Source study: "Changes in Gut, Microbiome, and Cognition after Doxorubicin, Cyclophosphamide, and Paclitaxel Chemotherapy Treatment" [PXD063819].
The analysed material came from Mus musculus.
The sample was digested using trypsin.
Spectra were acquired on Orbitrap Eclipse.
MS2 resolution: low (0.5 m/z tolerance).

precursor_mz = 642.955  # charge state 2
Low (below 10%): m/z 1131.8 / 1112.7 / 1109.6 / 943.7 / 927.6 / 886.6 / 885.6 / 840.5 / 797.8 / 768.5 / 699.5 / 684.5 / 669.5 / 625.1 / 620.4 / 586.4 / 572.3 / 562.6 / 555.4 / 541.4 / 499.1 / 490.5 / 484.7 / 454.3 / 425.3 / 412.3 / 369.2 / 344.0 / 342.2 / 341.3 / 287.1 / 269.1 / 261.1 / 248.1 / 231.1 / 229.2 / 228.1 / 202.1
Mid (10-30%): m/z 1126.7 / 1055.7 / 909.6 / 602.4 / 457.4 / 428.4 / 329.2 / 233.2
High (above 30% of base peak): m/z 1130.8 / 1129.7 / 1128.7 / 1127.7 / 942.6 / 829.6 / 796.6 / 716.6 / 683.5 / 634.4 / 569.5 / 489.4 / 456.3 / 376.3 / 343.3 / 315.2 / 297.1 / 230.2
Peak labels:
| m/z | ion |
|---|---|
| 315.2 | a(1) |
| 343.3 | b(1) |
| 376.3 | y(1) |
| 428.4 | a(2) |
| 456.3 | b(2) |
| 457.4 | b(2) isotope |
| 489.4 | y(2) |
| 490.5 | y(2) isotope |
| 541.4 | a(3) |
| 569.5 | b(3) |
| 602.4 | y(3) |
| 634.4 | parent-H2O^2 |
| 683.5 | b(4) |
| 684.5 | b(4) isotope |
| 699.5 | y(4)-NH3 |
| 716.6 | y(4) |
| 768.5 | a(5) |
| 796.6 | b(5) |
| 829.6 | y(5) |
| 909.6 | b(6) |
| 942.6 | y(6) |
| 943.7 | y(6) isotope |
Peptide call: [+229.1629]-LLINLLK[+229.1629] [50%]; or [+229.1629]-LILNILK[+229.1629] [50%]